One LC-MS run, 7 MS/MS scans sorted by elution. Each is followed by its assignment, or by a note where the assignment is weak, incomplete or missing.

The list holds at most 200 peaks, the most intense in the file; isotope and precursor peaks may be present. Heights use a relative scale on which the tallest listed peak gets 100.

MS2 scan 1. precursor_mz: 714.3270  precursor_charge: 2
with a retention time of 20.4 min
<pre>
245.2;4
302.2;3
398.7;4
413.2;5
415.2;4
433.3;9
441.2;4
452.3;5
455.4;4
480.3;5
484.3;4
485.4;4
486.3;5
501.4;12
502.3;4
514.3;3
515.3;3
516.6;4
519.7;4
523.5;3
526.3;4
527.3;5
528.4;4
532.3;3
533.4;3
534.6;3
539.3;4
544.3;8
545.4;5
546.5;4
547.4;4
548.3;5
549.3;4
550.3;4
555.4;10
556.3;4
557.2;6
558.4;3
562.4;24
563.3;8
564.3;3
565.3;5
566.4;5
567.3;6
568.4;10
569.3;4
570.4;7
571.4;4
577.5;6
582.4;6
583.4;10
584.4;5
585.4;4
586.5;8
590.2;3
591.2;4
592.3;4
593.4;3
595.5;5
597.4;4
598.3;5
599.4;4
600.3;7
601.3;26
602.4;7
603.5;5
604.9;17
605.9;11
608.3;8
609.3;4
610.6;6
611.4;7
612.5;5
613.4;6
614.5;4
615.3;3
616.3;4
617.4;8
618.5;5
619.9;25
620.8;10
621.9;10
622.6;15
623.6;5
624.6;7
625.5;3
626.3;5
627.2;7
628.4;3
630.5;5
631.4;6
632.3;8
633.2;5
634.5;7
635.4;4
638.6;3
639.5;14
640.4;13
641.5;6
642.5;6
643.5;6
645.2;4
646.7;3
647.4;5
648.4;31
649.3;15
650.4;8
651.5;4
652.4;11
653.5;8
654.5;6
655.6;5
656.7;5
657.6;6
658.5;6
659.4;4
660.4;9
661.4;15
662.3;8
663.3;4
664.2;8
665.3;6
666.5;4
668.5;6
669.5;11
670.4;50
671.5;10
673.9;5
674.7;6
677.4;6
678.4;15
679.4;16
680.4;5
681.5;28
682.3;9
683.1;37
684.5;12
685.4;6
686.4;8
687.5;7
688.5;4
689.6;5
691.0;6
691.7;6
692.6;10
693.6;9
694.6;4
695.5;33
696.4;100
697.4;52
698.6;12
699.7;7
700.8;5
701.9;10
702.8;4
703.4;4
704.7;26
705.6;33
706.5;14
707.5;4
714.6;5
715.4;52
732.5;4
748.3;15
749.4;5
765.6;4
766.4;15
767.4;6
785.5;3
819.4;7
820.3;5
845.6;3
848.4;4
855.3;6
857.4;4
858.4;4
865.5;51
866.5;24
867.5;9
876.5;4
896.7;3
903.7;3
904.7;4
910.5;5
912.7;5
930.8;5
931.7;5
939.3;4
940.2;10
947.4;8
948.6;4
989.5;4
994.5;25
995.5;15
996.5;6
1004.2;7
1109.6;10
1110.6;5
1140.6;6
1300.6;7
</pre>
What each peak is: y4 (433.3); a4 (452.3); b4 (480.3); y5-H2O (544.3); b10++ (555.4); y5 (562.4); y5 iso1 (563.3); y11++ (604.9); b5 (608.3); b5 iso1 (609.3); b11++ (619.9); b12++ (648.4); y6 (661.4); y6 iso1 (662.3); y12-H2O++ (669.5); b6-H2O (677.4); y12++ or b6-NH3 (678.4); b6 (695.5); prec-H2O++ (704.7); b7-H2O (748.3); b7 (766.4); b7 iso1 (767.4); b8 (865.5); b8 iso1 (866.5); b9 (994.5); b9 iso1 (995.5); b10 (1109.6); b10 iso1 (1110.6)
Possible peptides: {"AFNM[+15.9949]KSAVEDEGL with an M+1 precursor": "almost certain, 99%"}
Mods: oxidation on M4 | Bonds covered: 10 of 12 | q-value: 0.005 | Measured neutral mass: 1426.639 Da (M+1 peak) | Order taken from the database: A1-F2, N3-M4

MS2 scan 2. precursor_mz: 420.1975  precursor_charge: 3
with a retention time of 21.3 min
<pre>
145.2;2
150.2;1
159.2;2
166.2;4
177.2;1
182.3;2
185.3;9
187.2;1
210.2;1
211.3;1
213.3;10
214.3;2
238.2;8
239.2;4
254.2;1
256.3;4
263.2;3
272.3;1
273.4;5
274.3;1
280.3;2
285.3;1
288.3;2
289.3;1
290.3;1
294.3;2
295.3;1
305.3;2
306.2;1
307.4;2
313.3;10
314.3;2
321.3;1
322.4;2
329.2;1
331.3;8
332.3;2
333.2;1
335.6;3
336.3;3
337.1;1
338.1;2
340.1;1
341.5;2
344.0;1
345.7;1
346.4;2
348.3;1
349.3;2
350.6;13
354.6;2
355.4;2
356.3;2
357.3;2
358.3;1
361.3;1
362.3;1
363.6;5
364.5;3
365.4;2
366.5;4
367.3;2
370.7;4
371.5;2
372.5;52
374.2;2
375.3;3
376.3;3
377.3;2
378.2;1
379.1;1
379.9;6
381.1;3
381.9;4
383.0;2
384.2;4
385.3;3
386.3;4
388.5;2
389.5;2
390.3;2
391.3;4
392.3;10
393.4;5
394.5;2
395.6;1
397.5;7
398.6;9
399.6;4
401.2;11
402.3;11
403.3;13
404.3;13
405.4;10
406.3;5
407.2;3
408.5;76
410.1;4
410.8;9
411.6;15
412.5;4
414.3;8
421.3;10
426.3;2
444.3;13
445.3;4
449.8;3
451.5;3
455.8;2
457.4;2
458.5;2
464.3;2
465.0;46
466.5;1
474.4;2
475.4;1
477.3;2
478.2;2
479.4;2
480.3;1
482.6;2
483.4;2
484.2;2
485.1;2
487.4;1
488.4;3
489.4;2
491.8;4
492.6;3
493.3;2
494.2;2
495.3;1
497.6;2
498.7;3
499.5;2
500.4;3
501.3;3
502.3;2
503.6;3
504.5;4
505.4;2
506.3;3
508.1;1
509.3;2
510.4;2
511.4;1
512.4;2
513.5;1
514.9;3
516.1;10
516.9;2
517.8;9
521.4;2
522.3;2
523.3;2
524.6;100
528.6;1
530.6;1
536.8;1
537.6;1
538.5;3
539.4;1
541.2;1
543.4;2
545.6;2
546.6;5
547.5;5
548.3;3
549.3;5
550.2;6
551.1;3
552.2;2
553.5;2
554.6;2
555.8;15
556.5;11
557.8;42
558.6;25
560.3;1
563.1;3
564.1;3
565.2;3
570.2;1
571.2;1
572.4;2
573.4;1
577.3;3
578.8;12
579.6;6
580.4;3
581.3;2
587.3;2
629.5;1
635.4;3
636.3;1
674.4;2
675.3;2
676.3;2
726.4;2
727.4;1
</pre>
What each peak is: y5++ or b3 (331.3); y9+++ (372.5); y7++ (408.5); prec-H2O+++ (414.3); b4 (444.3); b4 iso1 (445.3); y8++ (465.0); y9++ (557.8)
Possible peptides: {"GSWIGPDHDKF": "almost certain, 99%"}
Mods: none | Bonds covered: 3 of 10 | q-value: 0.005 | Measured neutral mass: 1257.571 Da | Order taken from the database: G1-S2, G5-F11

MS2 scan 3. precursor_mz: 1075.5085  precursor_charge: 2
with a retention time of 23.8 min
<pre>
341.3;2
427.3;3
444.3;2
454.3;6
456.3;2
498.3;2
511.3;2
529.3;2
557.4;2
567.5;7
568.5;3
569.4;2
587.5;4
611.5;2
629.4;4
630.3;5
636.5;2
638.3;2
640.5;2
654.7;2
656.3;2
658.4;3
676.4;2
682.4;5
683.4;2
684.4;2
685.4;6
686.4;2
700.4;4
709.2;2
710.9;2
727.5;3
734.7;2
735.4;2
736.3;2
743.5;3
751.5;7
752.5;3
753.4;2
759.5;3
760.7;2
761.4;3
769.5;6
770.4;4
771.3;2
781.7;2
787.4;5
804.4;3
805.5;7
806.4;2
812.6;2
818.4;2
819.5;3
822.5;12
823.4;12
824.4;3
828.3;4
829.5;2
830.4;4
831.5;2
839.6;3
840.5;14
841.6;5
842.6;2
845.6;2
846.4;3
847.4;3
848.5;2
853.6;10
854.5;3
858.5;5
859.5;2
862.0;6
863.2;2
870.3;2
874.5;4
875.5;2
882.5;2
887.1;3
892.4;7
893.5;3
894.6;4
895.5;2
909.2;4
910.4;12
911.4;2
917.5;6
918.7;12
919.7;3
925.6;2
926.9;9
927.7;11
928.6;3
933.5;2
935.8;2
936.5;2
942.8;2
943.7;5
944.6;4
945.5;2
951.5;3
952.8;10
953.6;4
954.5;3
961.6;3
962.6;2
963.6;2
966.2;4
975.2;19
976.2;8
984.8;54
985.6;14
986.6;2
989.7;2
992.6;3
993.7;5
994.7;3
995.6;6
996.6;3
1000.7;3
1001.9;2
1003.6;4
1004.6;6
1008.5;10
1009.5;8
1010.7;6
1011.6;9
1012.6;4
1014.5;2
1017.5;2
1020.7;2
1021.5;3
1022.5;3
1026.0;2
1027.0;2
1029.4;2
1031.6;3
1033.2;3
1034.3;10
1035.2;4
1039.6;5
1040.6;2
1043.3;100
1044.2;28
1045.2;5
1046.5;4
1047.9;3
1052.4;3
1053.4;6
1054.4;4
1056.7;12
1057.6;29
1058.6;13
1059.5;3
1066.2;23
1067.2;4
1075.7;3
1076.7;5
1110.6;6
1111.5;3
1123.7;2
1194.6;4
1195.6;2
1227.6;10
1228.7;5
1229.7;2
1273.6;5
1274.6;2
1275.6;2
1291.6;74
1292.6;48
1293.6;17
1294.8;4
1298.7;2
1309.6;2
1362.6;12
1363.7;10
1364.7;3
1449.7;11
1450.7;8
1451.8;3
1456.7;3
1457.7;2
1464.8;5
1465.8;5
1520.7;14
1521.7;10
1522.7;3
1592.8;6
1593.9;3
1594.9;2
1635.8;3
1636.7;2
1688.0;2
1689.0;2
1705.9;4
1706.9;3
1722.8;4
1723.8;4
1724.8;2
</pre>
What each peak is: b4 (427.3); y3 (444.3); b6-H2O (611.5); b6 (629.4); b7-H2O (682.4); b7-H2O iso1 (683.4); y5 (685.4); y5 iso1 (686.4); b7 (700.4); a8 (759.5); b8-H2O (769.5); b8-H2O iso1 (770.4); y6-H2O (804.4); y6 (822.5); b9-H2O (840.5); b9-H2O iso1 (841.6); b9 (858.5); b9 iso1 (859.5); b18++ (926.9); y7-H2O (933.5); y7 (951.5); y18++ (975.2); b19++ (984.8); y8 (1008.5); y8 iso1 (1009.5); prec-H2O++ (1066.2); y10 (1194.6); y10 iso1 (1195.6); y11-H2O (1273.6); y11 (1291.6); y11 iso1 (1292.6); y12 (1362.6); y12 iso1 (1363.7); y13 (1449.7); y13 iso1 (1450.7); b15 (1464.8); b15 iso1 (1465.8); y14 (1520.7); y14 iso1 (1521.7); b16 (1592.8); b16 iso1 (1593.9); y15 (1635.8); y15 iso1 (1636.7); b17-H2O (1688.0); b17 (1705.9); b17 iso1 (1706.9); y16 (1722.8); y16 iso1 (1723.8)
Possible peptides: {"TVILSDASAPGEGEHKIM[+15.9949]DY with an M+1 precursor": "almost certain, 99%"}
Mods: oxidation on M18 | Bonds covered: 16 of 19 | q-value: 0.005 | Measured neutral mass: 2149.002 Da (M+1 peak) | Order taken from the database: T1-V2, G11-E12

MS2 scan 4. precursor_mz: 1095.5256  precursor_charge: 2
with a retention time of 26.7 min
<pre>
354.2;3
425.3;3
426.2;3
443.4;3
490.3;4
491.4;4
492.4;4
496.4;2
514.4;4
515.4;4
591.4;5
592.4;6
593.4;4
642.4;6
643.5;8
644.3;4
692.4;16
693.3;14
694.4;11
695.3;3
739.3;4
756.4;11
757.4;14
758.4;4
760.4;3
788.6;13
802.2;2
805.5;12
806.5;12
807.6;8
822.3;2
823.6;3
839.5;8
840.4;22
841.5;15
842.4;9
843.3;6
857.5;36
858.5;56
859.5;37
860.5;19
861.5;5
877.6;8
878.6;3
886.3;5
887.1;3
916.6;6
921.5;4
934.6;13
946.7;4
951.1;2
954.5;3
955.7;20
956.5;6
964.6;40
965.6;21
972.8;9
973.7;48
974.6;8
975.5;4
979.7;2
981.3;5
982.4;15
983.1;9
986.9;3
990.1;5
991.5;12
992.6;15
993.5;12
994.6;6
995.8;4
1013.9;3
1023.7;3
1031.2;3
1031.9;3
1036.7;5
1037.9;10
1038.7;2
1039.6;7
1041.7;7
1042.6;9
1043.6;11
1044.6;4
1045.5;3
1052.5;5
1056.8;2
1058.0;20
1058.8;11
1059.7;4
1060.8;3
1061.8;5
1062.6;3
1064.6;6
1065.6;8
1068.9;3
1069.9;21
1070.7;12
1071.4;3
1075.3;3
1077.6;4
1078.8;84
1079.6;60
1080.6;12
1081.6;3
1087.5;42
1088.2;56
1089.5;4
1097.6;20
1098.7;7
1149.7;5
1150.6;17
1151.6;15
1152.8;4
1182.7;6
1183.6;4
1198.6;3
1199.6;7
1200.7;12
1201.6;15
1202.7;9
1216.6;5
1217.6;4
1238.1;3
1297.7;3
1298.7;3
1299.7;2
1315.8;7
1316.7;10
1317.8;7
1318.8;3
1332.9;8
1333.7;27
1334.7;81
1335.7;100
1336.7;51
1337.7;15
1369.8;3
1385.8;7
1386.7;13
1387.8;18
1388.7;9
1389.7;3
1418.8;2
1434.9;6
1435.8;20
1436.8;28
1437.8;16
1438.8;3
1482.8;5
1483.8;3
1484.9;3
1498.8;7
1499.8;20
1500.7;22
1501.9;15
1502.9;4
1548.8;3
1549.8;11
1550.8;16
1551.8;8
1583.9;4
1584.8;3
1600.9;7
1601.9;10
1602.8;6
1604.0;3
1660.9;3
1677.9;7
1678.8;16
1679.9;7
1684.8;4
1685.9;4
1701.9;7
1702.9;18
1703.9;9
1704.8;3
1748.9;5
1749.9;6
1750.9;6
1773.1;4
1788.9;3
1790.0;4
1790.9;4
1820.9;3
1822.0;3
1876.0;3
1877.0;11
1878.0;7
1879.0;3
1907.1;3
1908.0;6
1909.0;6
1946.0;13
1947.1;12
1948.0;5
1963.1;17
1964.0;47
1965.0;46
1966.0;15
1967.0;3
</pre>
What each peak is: b5-H2O (354.2); b6-H2O (425.3); b6 (443.4); y5 (490.3); b7-H2O (496.4); y6 (591.4); b8 (642.4); y7 (692.4); b9-NH3 (739.3); b9 (756.4); y8 (805.5); b10-H2O (839.5); b10-NH3 (840.4); b10 (857.5); y9-H2O (858.5); y9-H2O iso1 (859.5); b11 (954.5); y10 (991.5); y12 (1149.7); b14 (1199.6); y14 (1333.7); b16 (1385.8); b17 (1498.8); y16 (1548.8)
Possible peptides: {"AAAASAAQNTPSGTN[+0.9840]ALTTSSSPL": "more likely than not, 80%", "something else": "less likely, 20%"}
Measured neutral mass: 2189.037 Da

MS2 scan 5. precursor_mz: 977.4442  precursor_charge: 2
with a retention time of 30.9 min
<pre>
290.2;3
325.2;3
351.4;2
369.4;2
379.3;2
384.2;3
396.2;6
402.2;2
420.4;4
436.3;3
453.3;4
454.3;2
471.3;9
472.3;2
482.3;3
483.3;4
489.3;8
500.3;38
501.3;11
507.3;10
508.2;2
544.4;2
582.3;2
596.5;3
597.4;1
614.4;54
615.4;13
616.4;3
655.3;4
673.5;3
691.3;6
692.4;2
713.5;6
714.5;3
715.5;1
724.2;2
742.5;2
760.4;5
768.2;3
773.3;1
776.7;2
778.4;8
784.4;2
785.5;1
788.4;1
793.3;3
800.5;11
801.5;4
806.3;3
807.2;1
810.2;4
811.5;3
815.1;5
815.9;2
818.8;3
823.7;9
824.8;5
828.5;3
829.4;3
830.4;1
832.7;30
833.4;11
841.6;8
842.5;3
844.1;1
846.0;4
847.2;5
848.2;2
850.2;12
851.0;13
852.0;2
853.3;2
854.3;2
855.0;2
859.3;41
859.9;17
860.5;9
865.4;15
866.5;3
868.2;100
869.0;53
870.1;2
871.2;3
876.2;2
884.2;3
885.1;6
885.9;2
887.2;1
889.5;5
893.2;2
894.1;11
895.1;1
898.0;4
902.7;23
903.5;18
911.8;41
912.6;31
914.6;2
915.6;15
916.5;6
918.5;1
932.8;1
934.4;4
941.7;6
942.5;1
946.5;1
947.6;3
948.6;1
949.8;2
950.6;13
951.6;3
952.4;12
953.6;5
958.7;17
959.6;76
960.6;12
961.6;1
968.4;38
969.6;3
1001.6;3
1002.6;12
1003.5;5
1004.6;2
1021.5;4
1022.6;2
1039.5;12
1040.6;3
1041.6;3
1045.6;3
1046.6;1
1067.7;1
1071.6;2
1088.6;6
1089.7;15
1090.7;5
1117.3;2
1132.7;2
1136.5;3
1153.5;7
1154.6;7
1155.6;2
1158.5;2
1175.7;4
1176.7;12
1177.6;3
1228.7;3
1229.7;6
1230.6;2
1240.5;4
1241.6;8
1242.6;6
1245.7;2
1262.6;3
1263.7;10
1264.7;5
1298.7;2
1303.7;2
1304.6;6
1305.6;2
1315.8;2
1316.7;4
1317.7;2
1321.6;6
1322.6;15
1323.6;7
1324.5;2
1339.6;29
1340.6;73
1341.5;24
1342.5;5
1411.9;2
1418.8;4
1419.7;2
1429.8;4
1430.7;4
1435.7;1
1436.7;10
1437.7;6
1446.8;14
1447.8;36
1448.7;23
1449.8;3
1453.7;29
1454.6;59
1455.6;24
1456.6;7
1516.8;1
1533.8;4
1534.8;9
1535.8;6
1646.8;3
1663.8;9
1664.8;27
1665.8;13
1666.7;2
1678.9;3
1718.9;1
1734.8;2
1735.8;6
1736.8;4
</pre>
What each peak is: y3 (290.2); y5-H2O (482.3); b6-H2O (489.3); y5 (500.3); y5 iso1 (501.3); b6 (507.3); b6 iso1 (508.2); y6 (614.4); y6 iso1 (615.4); b8 (691.3); b8 iso1 (692.4); y7 (713.5); y7 iso1 (714.5); b9-H2O (760.4); b9 (778.4); y8 (800.5); y8 iso1 (801.5); b10 (865.4); b10 iso1 (866.5); y9 (915.6); y9 iso1 (916.5); b11-H2O (934.4); b11 (952.4); b11 iso1 (953.6); prec-H2O++ (968.4); y10 (1002.6); y10 iso1 (1003.5); b12-H2O (1021.5); b12-H2O iso1 (1022.6); b12 (1039.5); b12 iso1 (1040.6); y11-H2O (1071.6); y11 (1089.7); y11 iso1 (1090.7); b13-H2O (1136.5); b13 (1154.6); b13 iso1 (1155.6); y12-H2O (1158.5); y12 (1176.7); y12 iso1 (1177.6); b14 (1241.6); b14 iso1 (1242.6); y13 (1263.7); y13 iso1 (1264.7); b15-H2O (1322.6); b15 (1340.6); b15 iso1 (1341.5); y15-H2O (1429.8); b16-H2O (1436.7); y15 (1447.8); y15 iso1 (1448.7); b16 (1454.6); b16 iso1 (1455.6); b17-H2O (1533.8); y16 (1534.8); y16 iso1 (1535.8); b18-H2O (1646.8); b18 (1664.8); b18 iso1 (1665.8); y18 (1678.9); b19 (1735.8); b19 iso1 (1736.8)
Possible peptides: {"TSSGSSPSSSSSN[+0.9840]SVNPIASL": "almost certain, 98%"}
Mods: deamidation on N13 | Bonds covered: 14 of 20 | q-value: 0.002 | Measured neutral mass: 1952.874 Da | Order taken from the database: T1-S3, G4-S5, P7-S8, P17-I18, S20-L21

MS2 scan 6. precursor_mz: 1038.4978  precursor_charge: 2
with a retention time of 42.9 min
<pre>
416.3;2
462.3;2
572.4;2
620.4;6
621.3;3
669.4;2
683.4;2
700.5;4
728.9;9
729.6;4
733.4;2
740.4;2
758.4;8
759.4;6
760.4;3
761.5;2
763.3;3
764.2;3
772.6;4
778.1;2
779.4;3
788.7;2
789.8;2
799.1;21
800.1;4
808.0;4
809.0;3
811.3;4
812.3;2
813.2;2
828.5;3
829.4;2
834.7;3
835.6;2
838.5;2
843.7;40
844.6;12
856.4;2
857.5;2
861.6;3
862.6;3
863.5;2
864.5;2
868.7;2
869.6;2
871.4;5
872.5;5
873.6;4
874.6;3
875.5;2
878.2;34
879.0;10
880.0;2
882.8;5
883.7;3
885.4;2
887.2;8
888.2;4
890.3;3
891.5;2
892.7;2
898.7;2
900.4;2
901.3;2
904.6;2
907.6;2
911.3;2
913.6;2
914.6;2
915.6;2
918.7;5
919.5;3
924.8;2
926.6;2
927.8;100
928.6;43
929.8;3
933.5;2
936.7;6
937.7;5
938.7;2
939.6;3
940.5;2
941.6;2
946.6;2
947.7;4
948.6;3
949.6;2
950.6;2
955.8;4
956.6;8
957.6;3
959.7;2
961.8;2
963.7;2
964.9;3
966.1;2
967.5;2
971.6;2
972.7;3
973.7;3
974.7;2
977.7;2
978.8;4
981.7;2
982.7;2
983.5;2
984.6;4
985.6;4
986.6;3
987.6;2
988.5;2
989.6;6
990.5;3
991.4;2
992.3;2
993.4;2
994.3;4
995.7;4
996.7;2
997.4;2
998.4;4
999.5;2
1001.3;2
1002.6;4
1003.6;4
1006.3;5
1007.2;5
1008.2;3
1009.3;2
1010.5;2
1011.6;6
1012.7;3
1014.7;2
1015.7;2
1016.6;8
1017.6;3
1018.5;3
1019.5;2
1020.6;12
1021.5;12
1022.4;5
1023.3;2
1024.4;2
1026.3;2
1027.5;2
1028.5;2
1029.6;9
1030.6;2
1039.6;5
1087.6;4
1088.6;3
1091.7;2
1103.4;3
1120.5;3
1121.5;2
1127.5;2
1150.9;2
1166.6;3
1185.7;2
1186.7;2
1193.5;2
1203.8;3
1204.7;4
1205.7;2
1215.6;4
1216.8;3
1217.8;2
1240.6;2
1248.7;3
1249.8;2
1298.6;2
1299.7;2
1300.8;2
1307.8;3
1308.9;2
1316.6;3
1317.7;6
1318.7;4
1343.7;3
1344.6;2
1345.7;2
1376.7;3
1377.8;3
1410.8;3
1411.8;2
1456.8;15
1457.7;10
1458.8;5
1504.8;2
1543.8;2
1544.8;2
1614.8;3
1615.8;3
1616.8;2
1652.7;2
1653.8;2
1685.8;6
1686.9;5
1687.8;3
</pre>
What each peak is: b5 (572.4); y6 (620.4); y6 iso1 (621.3); b6 (700.5); y7 (733.4); b7 (828.5); b7 iso1 (829.4); b8 (956.6); b8 iso1 (957.6); y9-H2O (971.6); y9 (989.6); y9 iso1 (990.5); prec-H2O++ (1029.6); b9 (1087.6); b9 iso1 (1088.6); b10 (1215.6); b10 iso1 (1216.8); y11 (1248.7); y11 iso1 (1249.8); b11 (1343.7); b11 iso1 (1344.6); y12 (1376.7); y12 iso1 (1377.8); b12 (1456.8); b12 iso1 (1457.7); y13 (1504.8); b13 (1543.8); b13 iso1 (1544.8); b14 (1614.8); b14 iso1 (1615.8); b15 (1685.8); b15 iso1 (1686.9)
Possible peptides: {"MAQQLQQQMQQISAASVW": "almost certain, 99%"}
Mods: none | Bonds covered: 11 of 17 | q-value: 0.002 | Measured neutral mass: 2074.981 Da | Termini: one end was not made by the enzyme | Order taken from the database: M1-L5, S16-W18

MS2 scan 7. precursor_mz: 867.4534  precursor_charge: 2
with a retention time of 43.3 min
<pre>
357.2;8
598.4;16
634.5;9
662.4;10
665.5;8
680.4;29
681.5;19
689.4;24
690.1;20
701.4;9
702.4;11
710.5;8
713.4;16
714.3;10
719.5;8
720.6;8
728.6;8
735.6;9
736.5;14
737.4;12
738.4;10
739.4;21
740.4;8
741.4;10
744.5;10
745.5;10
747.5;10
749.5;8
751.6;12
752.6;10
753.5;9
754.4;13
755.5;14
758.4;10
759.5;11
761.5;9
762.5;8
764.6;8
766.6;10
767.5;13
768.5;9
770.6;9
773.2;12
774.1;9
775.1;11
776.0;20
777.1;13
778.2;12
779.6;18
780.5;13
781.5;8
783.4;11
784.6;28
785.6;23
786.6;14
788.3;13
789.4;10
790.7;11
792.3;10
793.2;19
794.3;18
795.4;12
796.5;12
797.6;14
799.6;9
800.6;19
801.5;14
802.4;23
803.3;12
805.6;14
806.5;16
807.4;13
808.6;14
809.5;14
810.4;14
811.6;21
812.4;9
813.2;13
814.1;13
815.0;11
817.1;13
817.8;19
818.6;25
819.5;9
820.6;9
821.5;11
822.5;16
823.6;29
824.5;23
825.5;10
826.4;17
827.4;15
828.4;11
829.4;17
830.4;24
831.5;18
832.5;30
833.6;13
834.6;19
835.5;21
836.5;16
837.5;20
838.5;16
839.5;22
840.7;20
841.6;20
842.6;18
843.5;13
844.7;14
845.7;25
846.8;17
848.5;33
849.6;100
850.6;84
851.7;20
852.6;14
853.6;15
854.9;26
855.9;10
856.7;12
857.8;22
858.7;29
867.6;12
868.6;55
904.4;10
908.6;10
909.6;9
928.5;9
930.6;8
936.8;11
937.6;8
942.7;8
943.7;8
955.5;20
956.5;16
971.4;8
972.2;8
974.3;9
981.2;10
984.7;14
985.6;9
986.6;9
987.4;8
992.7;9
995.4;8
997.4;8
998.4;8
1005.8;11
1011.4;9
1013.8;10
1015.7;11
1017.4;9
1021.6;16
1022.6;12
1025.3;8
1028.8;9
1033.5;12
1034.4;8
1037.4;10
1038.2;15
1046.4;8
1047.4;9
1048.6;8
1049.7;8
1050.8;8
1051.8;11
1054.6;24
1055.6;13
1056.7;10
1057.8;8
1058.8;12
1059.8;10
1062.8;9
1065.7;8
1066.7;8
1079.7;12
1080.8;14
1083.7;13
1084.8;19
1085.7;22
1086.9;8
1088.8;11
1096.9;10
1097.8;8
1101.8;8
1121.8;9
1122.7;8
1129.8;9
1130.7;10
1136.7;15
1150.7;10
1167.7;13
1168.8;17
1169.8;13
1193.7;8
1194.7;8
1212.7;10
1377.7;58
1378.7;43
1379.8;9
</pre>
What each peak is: b4 (357.2); y6 (598.4); b7-H2O (662.4); b7 (680.4); y7 (713.4); b8 (779.6); y8 (826.4); b9 (908.6); y9 (955.5); b10 (1021.6); b10 iso1 (1022.6); y10 (1054.6); y10 iso1 (1055.6); b11 (1136.7); y11 (1167.7); b12 (1193.7); y13 (1377.7); y13 iso1 (1378.7)
Possible peptides: {"TGVVPILVELDGDVNGH": "highly likely, 90%"}
Mods: none | Bonds covered: 8 of 16 | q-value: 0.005 | Measured neutral mass: 1732.892 Da | Termini: one end was not made by the enzyme | Order taken from the database: T1-V4, P5-I6, D13-H17

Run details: The sample derives from Homo sapiens. GFP-trap immunoprecipitation of GFP-CELF1, SDS-PAGE gel excision (50-120 kDa), trypsin or chymotrypsin digestion; nano-LC C18 45 min gradient, Orbitrap Fusion Lumos DDA top 30, CID ion trap MS/MS; Mascot search with phospho and GlyGly modifications. Proteolysis: chymotrypsin. Instrument: Orbitrap Fusion Lumos; fragmentation: CID. Fragment tolerance: 0.5 m/z.